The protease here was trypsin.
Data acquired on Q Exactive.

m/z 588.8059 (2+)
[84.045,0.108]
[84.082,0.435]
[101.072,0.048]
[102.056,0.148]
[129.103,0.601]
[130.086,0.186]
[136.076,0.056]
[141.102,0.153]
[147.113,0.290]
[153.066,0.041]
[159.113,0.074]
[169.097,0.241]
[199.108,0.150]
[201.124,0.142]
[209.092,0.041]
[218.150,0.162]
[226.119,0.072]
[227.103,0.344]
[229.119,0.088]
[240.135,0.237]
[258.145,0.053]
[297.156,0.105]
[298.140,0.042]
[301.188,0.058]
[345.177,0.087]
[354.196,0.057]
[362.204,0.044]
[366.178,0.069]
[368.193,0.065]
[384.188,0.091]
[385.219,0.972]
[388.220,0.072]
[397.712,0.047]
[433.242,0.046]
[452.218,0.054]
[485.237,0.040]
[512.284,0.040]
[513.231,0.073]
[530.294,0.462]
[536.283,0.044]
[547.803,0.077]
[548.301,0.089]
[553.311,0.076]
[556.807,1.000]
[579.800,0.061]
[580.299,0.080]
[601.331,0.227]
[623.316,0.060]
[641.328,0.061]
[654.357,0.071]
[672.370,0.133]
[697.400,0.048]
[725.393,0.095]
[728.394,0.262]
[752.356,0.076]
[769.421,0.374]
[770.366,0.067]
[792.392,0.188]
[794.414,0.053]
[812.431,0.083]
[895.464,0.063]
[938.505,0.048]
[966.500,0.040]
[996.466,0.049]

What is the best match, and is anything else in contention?
RLDPATASM(+15.99)AK, probability 0.99

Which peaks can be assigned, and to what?
m/z 556.81: prec-64^2+
m/z 385.22: b3
m/z 129.10: y1-18
m/z 84.08: imm K-17
m/z 147.11: y1
m/z 728.39: y8-64
m/z 792.39: y8
m/z 130.09: y1-17
m/z 218.15: y2
m/z 201.12: y2-17
m/z 725.39: b7
m/z 812.43: b8
m/z 580.30: prec-17^2+
m/z 553.31: b5
m/z 388.22: y4-64
m/z 654.36: b6
m/z 368.19: b3-17
m/z 895.46: b9-64
m/z 579.80: prec-18^2+
m/z 301.19: y3-64
m/z 354.20: b7-18^2+
m/z 452.22: y4
m/z 794.41: b8-18
m/z 697.40: a7
m/z 397.71: b8-18^2+
m/z 536.28: b5-17
m/z 966.50: b10-64
Another precursor seems to contribute: EKPAGSAEPEPAAPAQSK (3+, m/z 588.96): b2 258.15, y3 362.20, y4 433.24, y5 530.29, y6 601.33, b7 641.33, y7 672.37, y8 769.42, b8 770.37, b10 996.47